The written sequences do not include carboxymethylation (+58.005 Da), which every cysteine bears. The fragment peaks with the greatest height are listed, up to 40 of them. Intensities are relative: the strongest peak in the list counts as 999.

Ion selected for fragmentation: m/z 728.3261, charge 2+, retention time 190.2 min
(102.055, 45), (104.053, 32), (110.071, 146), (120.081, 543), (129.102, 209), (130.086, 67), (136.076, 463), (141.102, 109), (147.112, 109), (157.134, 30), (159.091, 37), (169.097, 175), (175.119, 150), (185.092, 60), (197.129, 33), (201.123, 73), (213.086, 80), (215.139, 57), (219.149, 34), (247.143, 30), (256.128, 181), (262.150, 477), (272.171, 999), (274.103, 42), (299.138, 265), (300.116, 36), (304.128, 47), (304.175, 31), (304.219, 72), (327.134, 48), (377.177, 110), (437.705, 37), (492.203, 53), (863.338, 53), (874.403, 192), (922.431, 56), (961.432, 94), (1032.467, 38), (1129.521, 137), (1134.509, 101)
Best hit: YYPASPWVDN(deam)SR (good, 90%)
Neutral mass: 1454.638 Da; Stretches of unproven order: P6-V8
Marked peaks: [(175.119, "y1"), (262.150, "y2"), (377.177, "y3"), (492.203, "y4"), (874.403, "y7"), (437.705, "y7^2+"), (961.432, "y8"), (1032.467, "y9"), (1129.521, "y10"), (327.134, "b2"), (299.138, "a2"), (256.128, "int(PAS)"), (136.076, "immonium Y"), (159.091, "immonium W")]

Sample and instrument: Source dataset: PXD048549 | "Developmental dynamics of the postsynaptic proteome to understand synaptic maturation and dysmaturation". Organisms in this study: Callithrix jacchus and Mus musculus. The sample: health: normal; time: adult; extract: postsynaptic density fraction. Enzymatic digestion was performed using trypsin. For these measurements the instrument was Q Exactive HF-X and fragmentation was done by HCD.